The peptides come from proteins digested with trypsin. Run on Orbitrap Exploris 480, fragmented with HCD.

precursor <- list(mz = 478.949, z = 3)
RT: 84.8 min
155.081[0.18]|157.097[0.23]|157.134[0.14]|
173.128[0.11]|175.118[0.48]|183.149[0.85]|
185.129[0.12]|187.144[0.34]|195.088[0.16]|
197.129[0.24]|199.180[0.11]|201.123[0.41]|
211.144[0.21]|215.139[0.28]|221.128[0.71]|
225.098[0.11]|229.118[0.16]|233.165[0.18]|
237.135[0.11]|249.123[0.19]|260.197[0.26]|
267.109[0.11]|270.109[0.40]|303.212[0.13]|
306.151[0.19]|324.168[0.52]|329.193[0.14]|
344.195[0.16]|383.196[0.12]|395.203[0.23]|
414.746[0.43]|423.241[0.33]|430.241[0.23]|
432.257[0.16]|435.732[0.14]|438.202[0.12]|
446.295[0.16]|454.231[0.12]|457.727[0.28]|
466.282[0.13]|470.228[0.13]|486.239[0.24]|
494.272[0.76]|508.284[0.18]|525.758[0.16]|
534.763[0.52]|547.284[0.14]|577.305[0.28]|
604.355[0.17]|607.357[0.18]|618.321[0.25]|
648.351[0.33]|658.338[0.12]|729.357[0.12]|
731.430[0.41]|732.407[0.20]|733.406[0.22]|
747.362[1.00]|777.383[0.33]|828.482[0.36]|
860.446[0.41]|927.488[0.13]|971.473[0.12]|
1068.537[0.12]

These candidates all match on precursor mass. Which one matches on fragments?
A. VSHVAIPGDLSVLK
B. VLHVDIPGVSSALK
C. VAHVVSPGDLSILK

VSHVAIPGDLSVLK, candidate A.

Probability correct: 0.99
Interpreted peaks:
  494.272 b5+
  324.168 b3+
  414.746 y8++
  731.430 y7+
  270.109 PGD internal
  828.482 y8+
  215.139 y4-NH3++
  260.197 y2+
  395.203 SHVA internal
  607.357 b6+
  446.295 y4+
  329.193 y6-NH3++
  470.228 PGDLS internal